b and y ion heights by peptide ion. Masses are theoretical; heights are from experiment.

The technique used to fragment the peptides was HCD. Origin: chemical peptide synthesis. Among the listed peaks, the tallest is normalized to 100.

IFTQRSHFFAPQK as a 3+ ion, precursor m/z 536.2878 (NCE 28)
147.1128 11 y1
261.1598 12 b2
275.1714 1 y2
362.2074 1 b3
369.2027 3 y6++
372.2242 22 y3
435.7327 13 b7++
443.2613 9 y4
481.2481 1 y8++
509.2669 12 b8++
559.2987 3 y9++
582.8011 9 b9++
590.3297 12 y5
618.3196 24 b10++
623.3280 7 y10++
646.3671 1 b5
666.8460 7 b11++
673.8518 100 y11++
730.8753 10 b12++
733.3992 2 b6
737.3981 10 y6
747.3860 62 y12++
870.4581 5 b7
874.4570 1 y7
1235.6320 2 b10

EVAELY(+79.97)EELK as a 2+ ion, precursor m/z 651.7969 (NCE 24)
147.1128 14 y1
229.1183 42 b2
260.1969 10 y2
300.1554 15 b3
389.2395 4 y3
429.1980 12 b4
437.7015 9 y6++
502.2228 19 y7++
518.2820 13 y4
537.7414 54 y8++
542.2820 5 b5
587.2756 5 y9++
761.3117 88 y5
874.3958 97 y6
1003.4384 21 y7
1043.3969 2 b8
1074.4755 100 y8
1156.4810 1 b9

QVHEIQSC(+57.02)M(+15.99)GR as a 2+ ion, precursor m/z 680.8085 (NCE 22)
365.1932 11 b3
494.2358 11 b4
567.2449 100 y9++
607.3198 22 b5
626.2385 22 y5
754.2971 22 y6
867.3812 22 y7
996.4237 22 y8
1133.4827 22 y9

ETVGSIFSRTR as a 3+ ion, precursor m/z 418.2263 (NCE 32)
175.1190 9 y1
231.0975 2 b2
276.1666 2 y2
333.6877 4 y5++
390.2298 7 y6++
433.7458 15 y7++
462.2565 100 y8++
511.7907 34 y9++
519.2997 2 y4
562.3146 5 y10++
666.3682 4 y5
866.4843 1 y7

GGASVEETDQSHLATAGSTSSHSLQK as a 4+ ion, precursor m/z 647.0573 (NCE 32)
115.0502 19 b2
147.1128 44 y1
186.0873 75 b3
273.1194 65 b4
275.1714 19 y2
306.6768 9 y5++
350.1928 11 y6++
372.1878 18 b5
388.2554 12 y3
393.7089 14 y7++
444.2327 19 y8++
475.2875 32 y4
487.7487 26 y9++
501.2303 9 b6
508.9304 5 y15+++
516.2595 40 y10++
537.9410 5 y16+++
551.7780 26 y11++
580.6272 7 y17+++
602.3018 26 y12++
618.9695 18 y18+++
637.8204 33 y13++
652.6521 72 y19+++
694.3624 19 y14++
695.6663 46 y20+++
699.3784 33 y6
738.6805 100 y21+++
762.8919 25 y15++
771.7033 30 y22+++
786.4105 53 y7
800.7140 7 y23+++
806.4079 33 y16++
870.4372 21 y17++
887.4581 32 y8
927.9507 28 y18++
974.4902 25 y9
978.4745 63 y19++
1031.5116 54 y10
1042.9958 40 y20++
1102.5487 23 y11
1107.5171 32 y21++
1203.5964 19 y12
1274.6335 16 y13
1387.7175 7 y14

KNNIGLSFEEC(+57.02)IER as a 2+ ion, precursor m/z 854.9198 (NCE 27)
175.1190 12 y1
243.1452 8 b2
304.1616 5 y2
357.1881 7 b3
470.2722 19 b4
527.2936 3 b5
577.2762 9 y4
640.3777 14 b6
706.3188 9 y5
727.4097 3 b7
835.3615 9 y6
982.4299 20 y7
1003.5208 2 b9
1069.4619 51 y8
1182.5459 20 y9
1239.5674 100 y10
1352.6515 20 y11
1466.6945 38 y12
1534.7206 3 b13
1580.7373 16 y13

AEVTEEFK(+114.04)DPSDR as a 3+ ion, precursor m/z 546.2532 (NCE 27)
175.1190 7 y1
201.0870 79 b2
237.6190 12 y4++
290.1459 2 y2
295.1324 2 y5++
300.1554 9 b3
377.1779 6 y3
401.2031 4 b4
416.2014 10 y6++
474.2307 100 y4
489.7356 17 y7++
530.2457 1 b5
554.2569 9 y8++
582.2644 1 b9++
589.2576 47 y5
618.7782 14 y9++
659.2883 3 b6
669.3021 52 y10++
674.3068 2 b11++
718.8362 53 y11++
783.3575 5 y12++
806.3567 2 b7
831.3955 22 y6
978.4639 17 y7
1107.5065 12 y8
1163.5215 2 b9
1236.5491 6 y9
1337.5968 2 y10

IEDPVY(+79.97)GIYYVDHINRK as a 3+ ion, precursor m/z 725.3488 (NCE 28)
147.1128 5 y1
243.1339 39 b2
334.2036 5 y5++
358.1609 30 b3
604.3146 10 y9++
667.3998 21 y5
689.3673 18 y11++
782.4268 12 y6
810.8821 32 y12++
860.4164 15 y13++
881.4952 3 y7
908.9427 100 y14++
966.4562 57 y15++
1030.9775 12 y16++
1044.5585 15 y8
1207.6218 15 y9
1377.7274 5 y11